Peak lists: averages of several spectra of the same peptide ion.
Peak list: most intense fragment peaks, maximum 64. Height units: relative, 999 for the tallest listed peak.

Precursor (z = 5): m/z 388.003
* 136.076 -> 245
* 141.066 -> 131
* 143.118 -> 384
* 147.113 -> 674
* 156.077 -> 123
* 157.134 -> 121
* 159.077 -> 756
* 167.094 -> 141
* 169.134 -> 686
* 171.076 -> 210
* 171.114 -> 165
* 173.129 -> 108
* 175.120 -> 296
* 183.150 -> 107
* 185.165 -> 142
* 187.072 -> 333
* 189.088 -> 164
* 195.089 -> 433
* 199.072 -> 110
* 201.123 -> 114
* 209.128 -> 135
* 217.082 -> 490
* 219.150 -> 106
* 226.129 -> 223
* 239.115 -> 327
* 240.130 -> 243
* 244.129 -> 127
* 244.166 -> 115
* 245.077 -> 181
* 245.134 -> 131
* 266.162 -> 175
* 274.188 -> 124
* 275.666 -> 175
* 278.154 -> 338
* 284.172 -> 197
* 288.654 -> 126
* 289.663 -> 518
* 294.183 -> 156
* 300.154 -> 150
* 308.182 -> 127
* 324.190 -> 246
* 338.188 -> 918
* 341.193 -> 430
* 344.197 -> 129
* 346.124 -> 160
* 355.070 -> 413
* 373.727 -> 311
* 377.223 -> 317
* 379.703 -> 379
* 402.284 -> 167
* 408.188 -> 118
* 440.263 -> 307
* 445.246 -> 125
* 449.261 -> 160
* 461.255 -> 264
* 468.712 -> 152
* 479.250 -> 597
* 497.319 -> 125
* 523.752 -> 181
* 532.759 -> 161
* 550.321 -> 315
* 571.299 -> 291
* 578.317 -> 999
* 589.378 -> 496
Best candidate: GRQHVPVFVTDEMVGHK - 99%
PTMs: none
Chemical formula: C85H134N26O24S
Theoretical neutral mass: 1934.9785 Da
Bond coverage: 10 of 16
From protein: Small ribosomal subunit protein uS19 (rpsS, P0A7U3)
Protein's organism: Escherichia coli
Residues the ladder does not order: G1-H4, V7-F8, V9-T10, D11-E12
Marked peaks: 147.113 y1; 240.130 b4^2; 266.162 y2-H2O; 284.172 y2; 289.663 b5^2; 338.188 b6^2; 341.193 y3; 344.197 int. PVF; 346.124 int. TDE; 408.188 y7^2; 440.263 y4; 461.255 b8^2; 479.250 b4; 550.321 a5; 571.299 y5; 578.317 b5

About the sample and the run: Species of origin: Escherichia coli. For these spectra the fragmentation method was HCD.